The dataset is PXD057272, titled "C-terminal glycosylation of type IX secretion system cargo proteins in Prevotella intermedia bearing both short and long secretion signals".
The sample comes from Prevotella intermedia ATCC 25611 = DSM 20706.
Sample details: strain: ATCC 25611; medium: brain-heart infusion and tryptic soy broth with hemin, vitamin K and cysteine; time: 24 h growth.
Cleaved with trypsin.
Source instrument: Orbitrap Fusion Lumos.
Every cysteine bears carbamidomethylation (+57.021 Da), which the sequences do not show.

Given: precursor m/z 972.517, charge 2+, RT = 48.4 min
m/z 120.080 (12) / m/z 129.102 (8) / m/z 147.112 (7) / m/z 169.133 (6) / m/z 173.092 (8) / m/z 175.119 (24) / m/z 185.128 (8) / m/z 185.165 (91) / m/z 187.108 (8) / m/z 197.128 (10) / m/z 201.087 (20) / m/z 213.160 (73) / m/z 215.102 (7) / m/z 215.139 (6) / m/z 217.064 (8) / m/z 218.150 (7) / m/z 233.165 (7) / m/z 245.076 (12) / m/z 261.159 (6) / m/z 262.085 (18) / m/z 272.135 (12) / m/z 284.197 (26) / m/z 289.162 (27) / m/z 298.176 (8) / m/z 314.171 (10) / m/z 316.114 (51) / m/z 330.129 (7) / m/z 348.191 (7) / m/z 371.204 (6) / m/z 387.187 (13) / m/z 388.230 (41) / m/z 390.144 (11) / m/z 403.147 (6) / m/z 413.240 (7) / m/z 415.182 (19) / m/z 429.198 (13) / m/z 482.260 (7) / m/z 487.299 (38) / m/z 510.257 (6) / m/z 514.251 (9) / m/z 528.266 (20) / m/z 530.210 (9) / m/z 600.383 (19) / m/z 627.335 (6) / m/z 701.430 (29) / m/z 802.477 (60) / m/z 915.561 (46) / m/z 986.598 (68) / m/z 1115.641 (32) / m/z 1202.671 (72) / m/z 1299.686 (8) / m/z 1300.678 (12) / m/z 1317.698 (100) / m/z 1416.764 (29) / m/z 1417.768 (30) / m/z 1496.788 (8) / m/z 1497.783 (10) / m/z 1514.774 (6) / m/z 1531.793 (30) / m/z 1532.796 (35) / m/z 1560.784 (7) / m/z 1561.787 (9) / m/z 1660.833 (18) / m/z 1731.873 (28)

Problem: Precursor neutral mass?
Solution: The m/z less the proton mass (1.00728), all multiplied by 2, is 1943.019 Da.

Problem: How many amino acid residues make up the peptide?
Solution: Peptide length = 18 residues.

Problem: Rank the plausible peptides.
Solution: VIAEDVDSEALTTLVVNR
Chance of being right: 99%
Runners-up: none close

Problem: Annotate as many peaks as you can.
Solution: y12+ 1317.698; a2+ 185.165; b2+ 213.160; y11+ 1202.671; y9+ 986.598; y7+ 802.477; internal AED 316.114; y8+ 915.561; y3+ 388.230; y4+ 487.299; y14+ 13C 1532.796; y10+ 1115.641; y14+ 1531.793; y13+ 13C 1417.768; y6+ 701.430; y13+ 1416.764; y16+ 1731.873; y2+ 289.162; b3+ 284.197; y1+ 175.119; internal AE 201.087; b5+ 528.266; internal AEDV 415.182; y5+ 600.383; y15+ 1660.833; internal IAED 429.198; internal ED 245.076; y2-NH3+ 272.135; y12-NH3+ 1300.678; internal LT-H2O 197.128; internal IAE 314.171; internal IA 185.128; internal DV-CO 187.108; internal AE-CO 173.092; y12-H2O+ 1299.686; internal DV 215.102; b4+ 413.240; internal DVD 330.129; b6+ 627.335; y3-NH3+ 371.204; internal LT 215.139; y14-NH3+ 1514.774; b5-H2O+ 510.257; internal DSEA 403.147

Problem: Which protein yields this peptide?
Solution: Chaperonin GroEL (groL, A0A246EU22), residues 249 to 266; the same sequence is also encoded elsewhere (other genes: 3).